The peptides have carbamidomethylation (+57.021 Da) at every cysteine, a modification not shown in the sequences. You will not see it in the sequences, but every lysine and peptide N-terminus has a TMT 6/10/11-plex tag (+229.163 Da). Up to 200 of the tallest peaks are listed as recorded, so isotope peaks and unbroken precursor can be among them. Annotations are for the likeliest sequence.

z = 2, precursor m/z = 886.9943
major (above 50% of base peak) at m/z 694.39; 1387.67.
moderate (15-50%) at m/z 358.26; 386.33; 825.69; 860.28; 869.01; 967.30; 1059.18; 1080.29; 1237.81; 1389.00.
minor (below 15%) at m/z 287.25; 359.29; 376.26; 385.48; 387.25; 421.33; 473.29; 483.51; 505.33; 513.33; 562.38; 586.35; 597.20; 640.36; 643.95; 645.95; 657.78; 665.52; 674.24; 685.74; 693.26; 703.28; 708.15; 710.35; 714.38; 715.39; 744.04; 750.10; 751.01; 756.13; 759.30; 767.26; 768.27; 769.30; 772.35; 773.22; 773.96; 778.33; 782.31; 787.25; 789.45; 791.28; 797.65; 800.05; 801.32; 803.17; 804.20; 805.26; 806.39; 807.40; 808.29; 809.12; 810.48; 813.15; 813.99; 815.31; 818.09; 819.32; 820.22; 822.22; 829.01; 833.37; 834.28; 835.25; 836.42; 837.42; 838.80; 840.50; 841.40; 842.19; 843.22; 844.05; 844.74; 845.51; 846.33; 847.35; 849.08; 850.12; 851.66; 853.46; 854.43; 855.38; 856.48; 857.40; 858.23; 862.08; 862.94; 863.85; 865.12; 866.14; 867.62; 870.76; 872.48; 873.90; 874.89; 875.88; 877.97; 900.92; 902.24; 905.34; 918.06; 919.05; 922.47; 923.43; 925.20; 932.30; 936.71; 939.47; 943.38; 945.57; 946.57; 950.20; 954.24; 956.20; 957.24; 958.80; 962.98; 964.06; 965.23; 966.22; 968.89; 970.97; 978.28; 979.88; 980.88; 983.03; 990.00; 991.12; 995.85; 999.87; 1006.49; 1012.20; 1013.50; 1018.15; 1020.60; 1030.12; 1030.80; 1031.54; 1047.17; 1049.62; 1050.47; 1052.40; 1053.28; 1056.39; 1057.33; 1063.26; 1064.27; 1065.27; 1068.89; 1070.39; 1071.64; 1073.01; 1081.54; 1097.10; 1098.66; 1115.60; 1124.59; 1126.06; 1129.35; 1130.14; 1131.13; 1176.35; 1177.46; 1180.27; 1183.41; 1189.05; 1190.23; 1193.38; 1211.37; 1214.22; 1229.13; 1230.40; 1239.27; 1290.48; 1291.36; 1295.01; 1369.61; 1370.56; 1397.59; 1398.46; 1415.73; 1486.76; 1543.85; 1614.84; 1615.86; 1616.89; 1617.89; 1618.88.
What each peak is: [(376.26, "y1 +K"), (807.40, "y5"), (967.30, "y6 +C"), (1290.48, "y9 +PLL"), (1387.67, "y10 +P"), (694.39, "y10^2"), (287.25, "b1 +G"), (386.33, "b2 +V"), (806.39, "b6"), (1397.59, "b11"), (358.26, "a2 or y1-18"), (562.38, "y3 or b4-18"), (693.26, "y4 or b5"), (1080.29, "y7 or b8"), (877.97, "prec-18^2"), (387.25, "b2+i"), (808.29, "y5+i"), (1291.36, "y9+i"), (1398.46, "b11+i")]
Putative peptide: GVPPLLCNMGEK (prob. 0.99)
Mods: only the fixed ones; Chemical formula: C72[13C]8H135N17[15N]2O21S2; Precursor error: +0.6 ppm; Matched intensity: 34%; Cleavages seen: 6 of 11; From protein: tRNA (32-2'-O)-methyltransferase regulator THADA (THADA, Q6YHU6); Residues: 1579-1590; Organism: Homo sapiens; Observed mass: 1771.974 Da; Stretches of unproven order: P4-L6, N8-E11

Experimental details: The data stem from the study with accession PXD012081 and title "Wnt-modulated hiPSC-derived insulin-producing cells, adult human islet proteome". The specimen is from Homo sapiens. Experimental condition: run type: fraction series; material: hiPSC-derived pancreatic endocrine cells and adult pancreatic islets (mixed in TMT pool); extract: basic pH reversed-phase peptide fraction. The sample was digested using trypsin. The peptide ions were fragmented by CID; the mass spectrometer was Orbitrap Fusion. The fragment scans are low resolution (about ±0.5 m/z).